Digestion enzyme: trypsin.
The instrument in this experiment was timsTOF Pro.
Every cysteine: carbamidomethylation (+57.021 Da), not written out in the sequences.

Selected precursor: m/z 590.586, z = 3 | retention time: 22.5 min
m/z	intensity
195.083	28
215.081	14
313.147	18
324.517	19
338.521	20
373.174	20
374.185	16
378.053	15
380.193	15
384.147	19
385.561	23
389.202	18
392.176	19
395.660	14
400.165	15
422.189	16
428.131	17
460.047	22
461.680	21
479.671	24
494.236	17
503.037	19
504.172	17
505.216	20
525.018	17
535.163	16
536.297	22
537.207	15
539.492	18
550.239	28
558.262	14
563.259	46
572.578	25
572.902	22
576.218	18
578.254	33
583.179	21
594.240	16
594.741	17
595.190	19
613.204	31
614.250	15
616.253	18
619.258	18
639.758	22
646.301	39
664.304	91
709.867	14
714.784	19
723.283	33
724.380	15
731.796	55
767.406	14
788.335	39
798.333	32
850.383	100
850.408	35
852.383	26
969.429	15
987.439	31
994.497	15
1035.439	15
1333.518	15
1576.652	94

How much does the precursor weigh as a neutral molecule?
The expression (m/z − 1.00728) × 3 evaluates to 1768.736 Da.

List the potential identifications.
GHIEECGHWTQMER
Posterior probability: 99%

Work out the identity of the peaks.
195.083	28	none
215.081	14	none
313.147	18	none
324.517	19	none
338.521	20	none
373.174	20	none
374.185	16	none
378.053	15	none
380.193	15	internal HIE
384.147	19	none
385.561	23	none
389.202	18	none
392.176	19	none
395.660	14	none
400.165	15	none
422.189	16	none
428.131	17	none
460.047	22	none
461.680	21	none
479.671	24	none
494.236	17	y7(2+)
503.037	19	none
504.172	17	none
505.216	20	none
525.018	17	none
535.163	16	none
536.297	22	none
537.207	15	none
539.492	18	none
550.239	28	none
558.262	14	none
563.259	46	y4
572.578	25	none
572.902	22	none
576.218	18	none
578.254	33	none
583.179	21	none
594.240	16	y9-NH3(2+)
594.741	17	y9-NH3(2+) isotope
595.190	19	none
613.204	31	none
614.250	15	none
616.253	18	none
619.258	18	none
639.758	22	none
646.301	39	y5-H2O
664.304	91	y5
709.867	14	none
714.784	19	none
723.283	33	y11-NH3(2+)
724.380	15	none
731.796	55	y11(2+)
767.406	14	none
788.335	39	y12(2+)
798.333	32	b13(2+)
850.383	100	y6
850.408	35	none
852.383	26	none
969.429	15	y7-H2O
987.439	31	y7
994.497	15	none
1035.439	15	none
1333.518	15	y10
1576.652	94	none

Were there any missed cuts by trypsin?
None present.

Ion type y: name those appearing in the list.
y4, y5, y6, y7, y10, y11 and y12.

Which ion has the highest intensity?
m/z 850.383: y6, the last 6 residues (WTQMER), charge 1+.